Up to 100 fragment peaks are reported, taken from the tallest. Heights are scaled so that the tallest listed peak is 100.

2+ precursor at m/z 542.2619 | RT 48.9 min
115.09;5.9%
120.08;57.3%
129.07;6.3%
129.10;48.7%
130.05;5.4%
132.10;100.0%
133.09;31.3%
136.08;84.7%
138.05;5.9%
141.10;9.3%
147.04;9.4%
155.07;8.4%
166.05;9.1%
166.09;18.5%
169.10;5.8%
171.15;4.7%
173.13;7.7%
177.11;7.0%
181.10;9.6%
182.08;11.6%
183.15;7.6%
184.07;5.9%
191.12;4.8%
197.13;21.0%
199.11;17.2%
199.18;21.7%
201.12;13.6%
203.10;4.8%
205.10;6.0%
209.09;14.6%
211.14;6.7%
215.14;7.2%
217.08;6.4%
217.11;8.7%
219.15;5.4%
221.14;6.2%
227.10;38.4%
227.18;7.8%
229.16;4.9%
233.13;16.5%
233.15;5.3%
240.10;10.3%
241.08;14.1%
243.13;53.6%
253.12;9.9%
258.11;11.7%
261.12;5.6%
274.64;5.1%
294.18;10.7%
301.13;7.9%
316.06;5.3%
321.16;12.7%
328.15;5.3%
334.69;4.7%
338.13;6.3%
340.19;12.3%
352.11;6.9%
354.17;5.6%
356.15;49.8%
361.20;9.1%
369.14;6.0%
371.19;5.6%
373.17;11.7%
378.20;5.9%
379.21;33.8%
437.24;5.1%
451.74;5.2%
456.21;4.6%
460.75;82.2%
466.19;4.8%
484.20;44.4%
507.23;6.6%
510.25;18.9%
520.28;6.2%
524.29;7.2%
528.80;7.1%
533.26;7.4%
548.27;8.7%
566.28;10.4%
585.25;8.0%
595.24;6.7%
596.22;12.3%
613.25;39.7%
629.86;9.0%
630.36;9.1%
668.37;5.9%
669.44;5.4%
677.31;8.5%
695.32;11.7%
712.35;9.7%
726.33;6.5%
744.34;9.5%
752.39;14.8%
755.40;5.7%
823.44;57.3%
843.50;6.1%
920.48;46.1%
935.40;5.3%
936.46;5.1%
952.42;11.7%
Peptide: EPIPEEQEL
Confidence in the match: 0.99
Other possibilities: n/a
PTMs: none; Precursor error: -3.6 ppm; Bond coverage: 6 of 8; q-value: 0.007; Taxon: Homo sapiens; Precursor neutral mass: 1082.509 Da; Stretches of unproven order: E1-P2, Q7-E8
Interpreted peaks: y1 +L (132.10) | y6 (744.34) | b2 +EP (227.10) | b3 +I (340.19) | b4 +P (437.24) | b5 +E (566.28) | b6 +E (695.32) | b8 +QE (952.42) | y2-H2O (243.13) | y3-H2O (371.19) | y6-H2O (726.33) | y8-H2O (936.46) | b2-H2O (209.09) | b5-H2O (548.27) | b6-H2O (677.31) | b8-NH3 (935.40) | a2 (199.11) | precursor-H2O++ (533.26) | int(PEE-H2O) (338.13) | int(PEE) (356.15) | int(PEEQ) (484.20) | int(PEEQE) (613.25)

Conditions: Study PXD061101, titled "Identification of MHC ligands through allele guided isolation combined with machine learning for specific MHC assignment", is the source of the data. Source species: Homo sapiens. The study tests how the acetonitrile concentration used to elute MHC class I ligands from C18 cartridges changes which ligands are recovered, including modified peptides and allele-specific ligands. Immunoprecipitated MHC eluates from one cell line lysate were split and eluted with 5%, 20%, 35%, 50% acetonitrile or a sequential mix. The data also support a new MHC class I ligand prediction algorithm. The sample: strain: LP-1; material: cell line MHC class I immunopeptides; extract: 50% acetonitrile C18 elution. Keep in mind that nobody digested this sample with a protease before measuring it. Spectra from Q Exactive, fragmentation method HCD.